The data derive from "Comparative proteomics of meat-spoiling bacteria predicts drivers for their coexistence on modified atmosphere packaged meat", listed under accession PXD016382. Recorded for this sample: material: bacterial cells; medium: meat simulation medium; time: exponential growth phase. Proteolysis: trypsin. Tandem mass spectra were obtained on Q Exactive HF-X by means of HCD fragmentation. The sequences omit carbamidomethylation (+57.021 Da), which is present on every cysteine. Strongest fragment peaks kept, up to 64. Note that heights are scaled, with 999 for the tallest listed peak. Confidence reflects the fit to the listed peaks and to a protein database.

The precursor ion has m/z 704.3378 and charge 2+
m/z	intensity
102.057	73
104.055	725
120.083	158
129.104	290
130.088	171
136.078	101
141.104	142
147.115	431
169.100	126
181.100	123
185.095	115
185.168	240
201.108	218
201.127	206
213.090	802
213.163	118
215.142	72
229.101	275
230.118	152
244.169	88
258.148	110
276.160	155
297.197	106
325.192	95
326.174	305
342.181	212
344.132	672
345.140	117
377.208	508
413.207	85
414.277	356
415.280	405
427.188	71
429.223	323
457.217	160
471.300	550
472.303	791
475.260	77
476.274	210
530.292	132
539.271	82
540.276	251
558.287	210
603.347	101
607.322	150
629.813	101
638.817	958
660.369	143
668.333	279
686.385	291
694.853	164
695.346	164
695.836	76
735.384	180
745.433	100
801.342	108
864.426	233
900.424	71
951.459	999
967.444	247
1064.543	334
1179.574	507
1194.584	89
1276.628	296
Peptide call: MPDISEQMVTEK, confident
Error: +13.4 ppm; Organism: Brochothrix thermosphacta; Neutral mass: 1406.661 Da; Residues whose order the peaks leave open: none
Interpreted peaks:
102.06  immonium E
104.06  immonium M
129.10  y1-H2O
130.09  y1-NH3
147.12  y1
185.10  internal-PD-CO
201.11  a2
201.13  internal-IS
213.09  internal-PD
229.10  b2
258.15  y2-H2O
276.16  y2
326.17  internal-PDI
344.13  b3
377.21  y3
413.21  internal-PDIS
429.22  a4
457.22  b4
476.27  y4
607.32  y5
629.81  y11-H2O^2+
638.82  y11^2+
735.38  y6
864.43  y7
951.46  y8
1064.54  y9
1179.57  y10
1276.63  y11